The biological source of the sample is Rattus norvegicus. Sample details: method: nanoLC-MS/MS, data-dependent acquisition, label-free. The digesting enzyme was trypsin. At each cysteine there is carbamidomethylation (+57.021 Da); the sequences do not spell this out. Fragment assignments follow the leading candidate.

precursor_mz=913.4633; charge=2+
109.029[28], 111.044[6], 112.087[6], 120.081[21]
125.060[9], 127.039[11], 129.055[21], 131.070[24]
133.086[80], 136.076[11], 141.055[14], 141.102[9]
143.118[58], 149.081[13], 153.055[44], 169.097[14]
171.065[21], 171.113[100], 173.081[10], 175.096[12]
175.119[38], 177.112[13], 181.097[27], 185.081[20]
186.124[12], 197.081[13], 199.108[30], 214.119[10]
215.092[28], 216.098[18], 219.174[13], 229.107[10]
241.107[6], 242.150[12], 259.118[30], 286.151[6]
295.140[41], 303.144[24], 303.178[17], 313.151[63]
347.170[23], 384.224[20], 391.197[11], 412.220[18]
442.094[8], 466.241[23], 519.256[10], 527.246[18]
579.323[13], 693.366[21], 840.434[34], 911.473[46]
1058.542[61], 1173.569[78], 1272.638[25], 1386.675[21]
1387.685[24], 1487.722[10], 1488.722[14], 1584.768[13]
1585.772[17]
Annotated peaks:
175.119  y_1
303.178  y_2
466.241  y_3
579.323  y_4
693.366  y_5
840.434  y_6
911.473  y_7
1058.542  y_8
1173.569  y_9
1272.638  y_10
1386.675  y_11
1487.722  y_12
1584.768  y_13
171.113  b_2
242.150  b_3
286.151  y_2-NH3
143.118  a_2
141.102  int(AP-CO)
169.097  int(AP)
181.097  int(PT-H2O)
186.124  int(NV-CO)
199.108  int(PT)
214.119  int(NV)
216.098  int(TN)
295.140  int(PTN-H2O)
313.151  int(PTN)
391.197  int(NLY)
412.220  int(PTNV)
519.256  int(NLYQ)
527.246  int(PTNVD)
112.087  imm. R-NH3
120.081  imm. F
136.076  imm. Y
1387.685  y_11 isotope
1488.722  y_12 isotope
1585.772  y_13 isotope
Likeliest peptide: GLAPTNVDFAFNLYQR (99%)
Precursor mass error: -2.1 ppm
Intensity explained: 66%
Backbone bonds with an ion: 14 of 15
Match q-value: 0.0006
Organism: Rattus norvegicus
Stretches of unproven order: G1-L2